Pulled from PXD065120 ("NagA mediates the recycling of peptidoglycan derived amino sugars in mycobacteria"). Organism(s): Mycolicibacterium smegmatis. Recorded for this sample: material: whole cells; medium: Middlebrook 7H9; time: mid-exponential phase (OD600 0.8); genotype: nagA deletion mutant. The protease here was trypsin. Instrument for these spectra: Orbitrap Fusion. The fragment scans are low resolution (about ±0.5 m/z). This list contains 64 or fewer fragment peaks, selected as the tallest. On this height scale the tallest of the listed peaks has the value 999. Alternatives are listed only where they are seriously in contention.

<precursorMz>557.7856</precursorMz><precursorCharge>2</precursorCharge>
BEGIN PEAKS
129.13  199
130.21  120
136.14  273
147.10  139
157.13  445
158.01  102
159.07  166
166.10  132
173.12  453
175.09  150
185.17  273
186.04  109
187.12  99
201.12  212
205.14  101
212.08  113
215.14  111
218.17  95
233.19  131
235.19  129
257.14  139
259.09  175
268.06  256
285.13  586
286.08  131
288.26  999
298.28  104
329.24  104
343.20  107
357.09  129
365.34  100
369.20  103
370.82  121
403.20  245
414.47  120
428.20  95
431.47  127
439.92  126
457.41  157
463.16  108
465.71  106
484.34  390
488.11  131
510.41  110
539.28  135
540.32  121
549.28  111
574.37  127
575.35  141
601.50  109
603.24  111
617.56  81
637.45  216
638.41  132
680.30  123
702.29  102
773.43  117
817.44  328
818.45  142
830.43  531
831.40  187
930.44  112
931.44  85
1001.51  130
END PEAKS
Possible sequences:
- FHGGDVVDLR | very strong
Modified residues: none | Formula: C49H75N15O15 | Calculated monoisotopic mass: 1113.5567 Da | Precursor mass error: -0.1 ppm | Bonds covered: 7 of 9 | Protein match: Glutamate 5-kinase (proB, A0R148) | Protein's organism: Mycolicibacterium smegmatis | Order not fixed by the main ion series: G4-D5
Assignments: 175.09 = y1 +R, 288.26 = y2 +L, 403.20 = y3 +D, 601.50 = y5 +VV, 773.43 = y7 +GD, 830.43 = y8 +G, 484.34 = y9++ +H, 285.13 = b2 +FH, 157.13 = y1-H2O, 257.14 = a2, 831.40 = y8 13C